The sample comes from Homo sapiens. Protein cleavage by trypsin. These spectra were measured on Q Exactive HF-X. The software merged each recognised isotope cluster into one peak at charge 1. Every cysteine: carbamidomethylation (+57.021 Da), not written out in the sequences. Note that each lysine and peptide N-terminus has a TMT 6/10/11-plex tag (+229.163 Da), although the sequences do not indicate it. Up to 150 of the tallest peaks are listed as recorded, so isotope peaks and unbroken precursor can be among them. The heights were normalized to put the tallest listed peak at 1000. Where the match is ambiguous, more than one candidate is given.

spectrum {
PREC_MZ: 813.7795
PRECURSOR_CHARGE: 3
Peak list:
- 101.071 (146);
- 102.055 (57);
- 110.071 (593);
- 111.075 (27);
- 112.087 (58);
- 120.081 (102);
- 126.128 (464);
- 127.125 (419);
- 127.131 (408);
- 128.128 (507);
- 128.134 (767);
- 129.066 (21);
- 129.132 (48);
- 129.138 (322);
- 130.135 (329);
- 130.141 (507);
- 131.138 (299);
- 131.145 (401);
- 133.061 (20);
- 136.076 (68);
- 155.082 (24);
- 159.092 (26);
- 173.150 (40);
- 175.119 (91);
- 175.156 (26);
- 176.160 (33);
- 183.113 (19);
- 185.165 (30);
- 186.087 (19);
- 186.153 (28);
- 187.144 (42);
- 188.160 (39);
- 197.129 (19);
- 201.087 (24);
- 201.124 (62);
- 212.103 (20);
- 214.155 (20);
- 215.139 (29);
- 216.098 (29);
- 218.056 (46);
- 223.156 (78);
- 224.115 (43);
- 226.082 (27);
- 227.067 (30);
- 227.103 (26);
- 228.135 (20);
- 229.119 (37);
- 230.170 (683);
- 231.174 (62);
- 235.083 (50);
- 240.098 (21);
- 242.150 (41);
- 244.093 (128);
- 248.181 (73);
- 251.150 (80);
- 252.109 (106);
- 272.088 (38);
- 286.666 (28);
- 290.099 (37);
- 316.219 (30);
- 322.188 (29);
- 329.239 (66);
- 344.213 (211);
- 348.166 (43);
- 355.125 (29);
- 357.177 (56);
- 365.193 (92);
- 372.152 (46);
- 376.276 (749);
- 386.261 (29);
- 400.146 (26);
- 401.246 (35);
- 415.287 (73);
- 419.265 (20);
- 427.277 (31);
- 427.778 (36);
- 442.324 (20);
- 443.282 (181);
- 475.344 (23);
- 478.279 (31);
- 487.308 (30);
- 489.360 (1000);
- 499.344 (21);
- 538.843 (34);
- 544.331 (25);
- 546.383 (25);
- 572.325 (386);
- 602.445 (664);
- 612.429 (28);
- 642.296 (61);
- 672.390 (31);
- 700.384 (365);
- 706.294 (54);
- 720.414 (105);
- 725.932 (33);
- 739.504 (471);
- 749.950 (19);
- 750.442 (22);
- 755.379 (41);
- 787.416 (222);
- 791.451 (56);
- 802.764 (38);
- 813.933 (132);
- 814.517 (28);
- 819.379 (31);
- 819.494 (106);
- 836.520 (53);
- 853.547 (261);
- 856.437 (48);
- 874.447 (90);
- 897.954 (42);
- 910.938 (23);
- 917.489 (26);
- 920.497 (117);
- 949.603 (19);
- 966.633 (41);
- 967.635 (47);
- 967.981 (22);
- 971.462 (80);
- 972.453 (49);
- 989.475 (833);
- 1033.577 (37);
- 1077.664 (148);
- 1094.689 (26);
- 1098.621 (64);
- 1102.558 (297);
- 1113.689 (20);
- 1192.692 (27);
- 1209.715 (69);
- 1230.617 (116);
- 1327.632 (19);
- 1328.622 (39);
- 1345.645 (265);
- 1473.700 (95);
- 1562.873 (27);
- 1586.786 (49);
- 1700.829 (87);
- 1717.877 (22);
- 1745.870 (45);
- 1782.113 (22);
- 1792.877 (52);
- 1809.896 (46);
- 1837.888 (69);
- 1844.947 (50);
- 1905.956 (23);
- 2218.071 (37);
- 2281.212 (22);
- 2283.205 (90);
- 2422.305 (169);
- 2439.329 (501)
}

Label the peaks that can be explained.
- 376.276: y1 +K
- 489.360: y2 +L
- 602.445: y3 +L
- 739.504: y4 +H
- 853.547: y5 +N
- 427.277: y5^2
- 966.633: y6 +L
- 1094.689: y7 +Q
- 1209.715: y8 +D
- 725.932: y10^2 +LQ
- 344.213: b1 +N
- 443.282: b2 +V
- 572.325: b3 +E
- 700.384: b4 +Q
- 787.416: b5 +S
- 874.447: b6 +S
- 989.475: b7 +D
- 1102.558: b8 +L
- 1230.617: b9 +Q
- 1345.645: b10 +D
- 1473.700: b11 +Q
- 1586.786: b12 +L
- 1700.829: b13 +N
- 1837.888: b14 +H
- 836.520: y5-NH3
- 949.603: y6-NH3
- 1077.664: y7-NH3
- 1192.692: y8-NH3
- 856.437: b6-H2O
- 971.462: b7-H2O
- 972.453: b7-NH3
- 1327.632: b10-H2O
- 1328.622: b10-NH3
- 910.938: b14-NH3^2
- 316.219: a1
- 415.287: a2
- 544.331: a3
- 672.390: a4
- 1809.896: a14
- 2439.329: parent
- 201.124: int(VE-CO)
- 214.155: int(LQ-CO)
- 216.098: int(QS)
- 223.156: int(HL-CO)
- 224.115: int(NH-CO)
- 228.135: int(LN)
- 229.119: int(VE)
- 242.150: int(LQ)
- 244.093: int(QD)
- 251.150: int(HL)
- 252.109: int(NH)
- 272.088: int(SSD-H2O)
- 290.099: int(SSD)
- 357.177: int(VEQ)
- 365.193: int(LNH)
- 372.152: int(QDQ)
- 478.279: int(LNHL)
- 101.071: immonium Q
- 102.055: immonium E
- 110.071: immonium H
- 230.170: whole tag
- 126.128: reporter ion
- 127.125: reporter ion
- 127.131: reporter ion
- 128.128: reporter ion
- 128.134: reporter ion
- 129.132: reporter ion
- 129.138: reporter ion
- 130.135: reporter ion
- 130.141: reporter ion
- 131.138: reporter ion
- 131.145: reporter ion
- 111.075: immonium H+i
- 231.174: whole tag+i
- 967.635: y6+i

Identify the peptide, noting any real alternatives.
{"NVEQSSDLQDQLNHLLK": "very high"}